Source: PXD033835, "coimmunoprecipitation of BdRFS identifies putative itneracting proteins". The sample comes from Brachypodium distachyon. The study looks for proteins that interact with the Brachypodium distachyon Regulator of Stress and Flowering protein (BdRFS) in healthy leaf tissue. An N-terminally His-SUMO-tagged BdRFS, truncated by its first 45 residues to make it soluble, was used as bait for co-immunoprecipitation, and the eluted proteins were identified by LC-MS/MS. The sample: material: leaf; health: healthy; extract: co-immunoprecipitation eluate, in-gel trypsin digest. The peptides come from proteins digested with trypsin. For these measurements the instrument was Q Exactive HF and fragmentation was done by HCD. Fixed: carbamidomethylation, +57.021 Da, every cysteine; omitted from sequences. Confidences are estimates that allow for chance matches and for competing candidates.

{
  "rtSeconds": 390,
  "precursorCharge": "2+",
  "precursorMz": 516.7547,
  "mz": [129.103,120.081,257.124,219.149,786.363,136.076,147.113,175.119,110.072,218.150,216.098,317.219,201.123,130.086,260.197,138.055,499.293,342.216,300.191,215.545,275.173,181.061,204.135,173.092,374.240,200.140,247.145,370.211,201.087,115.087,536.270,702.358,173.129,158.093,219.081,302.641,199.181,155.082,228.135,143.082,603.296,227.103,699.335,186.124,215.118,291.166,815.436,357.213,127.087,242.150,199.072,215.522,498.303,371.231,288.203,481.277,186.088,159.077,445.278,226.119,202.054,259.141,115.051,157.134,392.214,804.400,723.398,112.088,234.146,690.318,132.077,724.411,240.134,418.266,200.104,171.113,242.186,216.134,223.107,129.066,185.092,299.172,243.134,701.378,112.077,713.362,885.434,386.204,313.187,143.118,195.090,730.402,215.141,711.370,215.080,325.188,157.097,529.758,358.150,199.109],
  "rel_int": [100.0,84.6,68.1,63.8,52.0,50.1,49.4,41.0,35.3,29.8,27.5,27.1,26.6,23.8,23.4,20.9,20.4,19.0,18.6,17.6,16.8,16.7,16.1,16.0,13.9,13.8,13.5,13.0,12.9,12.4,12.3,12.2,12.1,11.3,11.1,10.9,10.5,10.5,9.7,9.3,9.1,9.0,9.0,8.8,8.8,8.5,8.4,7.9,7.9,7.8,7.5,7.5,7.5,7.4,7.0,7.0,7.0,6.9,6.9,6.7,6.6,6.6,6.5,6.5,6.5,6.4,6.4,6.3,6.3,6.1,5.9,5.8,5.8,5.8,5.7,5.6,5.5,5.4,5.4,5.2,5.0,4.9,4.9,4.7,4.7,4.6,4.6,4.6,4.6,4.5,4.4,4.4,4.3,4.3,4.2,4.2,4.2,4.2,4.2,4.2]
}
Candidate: FVSYGSTGSK 99%
Modified residues: none
Elemental formula: C46H69N11O16
Monoisotopic mass: 1031.4924 Da
Error: +2.4 ppm
Explained intensity: 34%
Bonds covered: 8 of 9
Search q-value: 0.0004
Measured neutral mass: 1031.495 Da
What each peak is:
- y1-18, 129.103
- immonium F, 120.081
- a2, 219.149
- y8, 786.363
- immonium Y, 136.076
- y1, 147.113
- y1-17, 130.086
- b2, 247.145
- y6, 536.270
- y7, 699.335
- y3, 291.166
- y4, 392.214
- y2, 234.146
- y2-18, 216.134
- y9, 885.434